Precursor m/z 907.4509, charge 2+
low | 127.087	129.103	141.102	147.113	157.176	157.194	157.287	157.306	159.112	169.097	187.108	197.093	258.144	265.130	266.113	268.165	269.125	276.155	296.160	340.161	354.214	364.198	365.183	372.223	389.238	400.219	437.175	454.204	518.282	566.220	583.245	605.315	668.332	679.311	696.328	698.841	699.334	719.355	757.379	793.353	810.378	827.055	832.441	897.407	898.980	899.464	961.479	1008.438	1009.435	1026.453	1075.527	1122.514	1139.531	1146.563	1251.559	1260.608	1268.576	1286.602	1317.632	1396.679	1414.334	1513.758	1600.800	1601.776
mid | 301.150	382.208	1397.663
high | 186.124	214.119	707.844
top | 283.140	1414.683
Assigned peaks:
129.103	y1-H2O
147.113	y1
159.112	int(VS-CO)
169.097	int(VS-H2O)
186.124	a2
187.108	int(VS)
197.093	b2-NH3
214.119	b2
258.144	y2-H2O
269.125	int(PGN)
276.155	y2
283.140	b3-H2O
301.150	b3
340.161	int(PGNA)
372.223	a4
382.208	b4-H2O
389.238	y3
400.219	b4
454.204	int(PGNAN)
518.282	y4
583.245	int(PGNANE)
605.315	y5
668.332	b7
698.841	y13-H2O++
699.334	y13-NH3++
707.844	y13++
719.355	y6
757.379	y14++
832.441	y7
961.479	y8
1075.527	y9
1146.563	y10
1260.608	y11
1317.632	y12
1396.679	y13-H2O
1397.663	y13-NH3
1414.683	y13
1513.758	y14
Best hit: NVSVPGNANELNSELEK
Assignment confidence: near certain, 99%
Close rivals: none
Formula: C75H124N22O30
Intensity explained: 88%
Cleavages seen: 15 of 16
Protein match: succinate dehydrogenase (Celly_1407, F0RHX0)
Residues: 569-585
Organism: Cellulophaga lytica
Measured neutral mass: 1812.887 Da
Order not fixed by the main ion series: N1-V2

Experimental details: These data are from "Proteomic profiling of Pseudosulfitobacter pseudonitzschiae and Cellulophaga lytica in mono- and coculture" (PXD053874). Species in the dataset: Cellulophaga lytica and Pseudosulfitobacter pseudonitzschiae. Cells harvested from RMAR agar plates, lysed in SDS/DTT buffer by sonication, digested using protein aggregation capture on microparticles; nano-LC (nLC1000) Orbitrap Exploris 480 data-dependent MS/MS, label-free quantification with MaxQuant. For digestion, trypsin was used. Instrument and fragmentation method: Orbitrap Exploris 480, HCD.